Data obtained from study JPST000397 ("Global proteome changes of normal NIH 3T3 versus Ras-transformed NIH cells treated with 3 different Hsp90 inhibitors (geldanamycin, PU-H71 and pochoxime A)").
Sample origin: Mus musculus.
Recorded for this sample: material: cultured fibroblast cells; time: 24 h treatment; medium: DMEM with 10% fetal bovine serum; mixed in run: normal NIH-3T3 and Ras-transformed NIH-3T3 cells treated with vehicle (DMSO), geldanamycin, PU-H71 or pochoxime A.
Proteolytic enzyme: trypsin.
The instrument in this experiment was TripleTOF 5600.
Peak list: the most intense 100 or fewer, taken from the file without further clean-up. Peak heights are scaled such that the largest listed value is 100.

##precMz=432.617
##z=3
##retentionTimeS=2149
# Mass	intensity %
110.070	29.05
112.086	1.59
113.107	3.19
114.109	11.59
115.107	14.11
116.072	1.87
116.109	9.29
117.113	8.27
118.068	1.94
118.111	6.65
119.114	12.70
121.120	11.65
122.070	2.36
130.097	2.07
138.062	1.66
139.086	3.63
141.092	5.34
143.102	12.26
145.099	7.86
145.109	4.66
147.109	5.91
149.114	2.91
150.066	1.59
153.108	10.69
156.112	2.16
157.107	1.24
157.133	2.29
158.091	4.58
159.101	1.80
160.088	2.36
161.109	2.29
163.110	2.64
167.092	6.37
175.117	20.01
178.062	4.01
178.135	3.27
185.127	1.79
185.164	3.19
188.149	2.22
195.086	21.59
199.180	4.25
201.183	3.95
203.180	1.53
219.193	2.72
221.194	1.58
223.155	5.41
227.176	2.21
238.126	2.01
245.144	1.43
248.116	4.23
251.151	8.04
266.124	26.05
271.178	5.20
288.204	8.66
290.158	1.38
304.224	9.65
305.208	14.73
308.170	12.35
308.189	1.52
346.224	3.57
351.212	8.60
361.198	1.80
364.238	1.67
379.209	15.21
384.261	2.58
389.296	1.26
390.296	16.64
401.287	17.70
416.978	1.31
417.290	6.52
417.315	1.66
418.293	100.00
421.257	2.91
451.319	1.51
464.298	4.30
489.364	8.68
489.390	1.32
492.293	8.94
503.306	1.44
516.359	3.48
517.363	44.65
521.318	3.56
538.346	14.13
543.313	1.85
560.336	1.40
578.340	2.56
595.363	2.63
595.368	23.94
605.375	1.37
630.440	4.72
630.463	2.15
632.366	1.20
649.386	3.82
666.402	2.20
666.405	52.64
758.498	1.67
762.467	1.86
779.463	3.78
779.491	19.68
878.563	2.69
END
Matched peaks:
  110.070 imm(H)
  112.086 imm(R-NH3)
  113.107 reporter
  114.109 reporter
  115.107 reporter
  116.109 reporter
  117.113 reporter
  118.111 reporter
  119.114 reporter
  121.120 reporter
  157.107 y1-H2O
  157.133 IA-CO internal
  158.091 y1-NH3
  167.092 GH-CO internal
  175.117 y1
  185.127 IA internal
  195.086 GH internal
  199.180 LL-CO internal
  223.155 HL-CO internal
  227.176 LL internal
  251.151 HL internal
  266.124 AGH internal
  271.178 y2-NH3
  288.204 y2
  308.170 GHL internal
  379.209 IAGH internal
  384.261 y3-NH3
  390.296 a1
  401.287 y3
  418.293 b1
  421.257 GHLL internal
  489.364 a2
  517.363 b2
  521.318 y4-NH3
  538.346 y4
  578.340 y5-NH3
  595.368 y5
  630.440 b3
  649.386 y6-NH3
  666.405 y6
  758.498 b5
  762.467 y7-NH3
  779.491 y7
  878.563 y8
Top hit: [+304.2054]-LVIAGHLLR
Match confidence: near certain, 99%
Chemical formula: C53[13C]7H106N17[15N]O13
Cleavages seen: 8 of 8
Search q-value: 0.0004
Organism: Mus musculus
Precursor neutral mass: 1294.829 Da
Residues whose order the peaks leave open: none